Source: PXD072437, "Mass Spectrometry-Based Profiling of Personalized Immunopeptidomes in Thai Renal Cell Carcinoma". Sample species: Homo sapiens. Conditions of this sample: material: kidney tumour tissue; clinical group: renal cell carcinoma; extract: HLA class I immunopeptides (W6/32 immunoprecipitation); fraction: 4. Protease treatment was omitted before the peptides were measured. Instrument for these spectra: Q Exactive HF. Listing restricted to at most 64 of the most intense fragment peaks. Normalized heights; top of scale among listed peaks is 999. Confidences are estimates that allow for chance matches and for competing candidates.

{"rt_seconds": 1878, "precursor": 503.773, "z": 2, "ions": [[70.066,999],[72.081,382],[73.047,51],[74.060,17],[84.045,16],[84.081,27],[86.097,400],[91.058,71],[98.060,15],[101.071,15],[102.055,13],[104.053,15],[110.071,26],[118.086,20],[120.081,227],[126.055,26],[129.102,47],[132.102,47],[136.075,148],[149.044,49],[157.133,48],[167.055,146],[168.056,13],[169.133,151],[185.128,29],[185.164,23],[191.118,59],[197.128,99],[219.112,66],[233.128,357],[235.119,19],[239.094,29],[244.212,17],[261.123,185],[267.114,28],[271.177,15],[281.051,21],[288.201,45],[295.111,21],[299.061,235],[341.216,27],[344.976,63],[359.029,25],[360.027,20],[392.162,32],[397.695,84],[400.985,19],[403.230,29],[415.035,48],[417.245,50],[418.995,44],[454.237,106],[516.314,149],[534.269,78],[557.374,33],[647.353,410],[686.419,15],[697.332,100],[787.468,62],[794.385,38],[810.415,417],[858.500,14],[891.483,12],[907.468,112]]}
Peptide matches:
* VPYMVERI (prob. 0.99)
Chemical formula: C46H75N11O12S
Matched intensity: 68%
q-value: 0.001
Protein match: Transformation/transcription domain-associated protein (TRRAP, Q9Y4A5)
Organism: Homo sapiens
Peak identities:
m/z 132.10: y1
m/z 288.20: y2
m/z 417.25: y3
m/z 516.31: y4
m/z 647.35: y5
m/z 810.42: y6
m/z 907.47: y7
m/z 454.24: y7²⁺
m/z 197.13: b2
m/z 271.18: y2-NH3
m/z 169.13: a2
m/z 233.13: PY-CO internal
m/z 261.12: PY internal
m/z 267.11: YM-CO internal
m/z 295.11: YM internal
m/z 392.16: PYM internal
m/z 70.07: immonium P
m/z 72.08: immonium V
m/z 84.05: immonium E-H2O
m/z 86.10: immonium L/I
m/z 102.06: immonium E
m/z 104.05: immonium M
m/z 136.08: immonium Y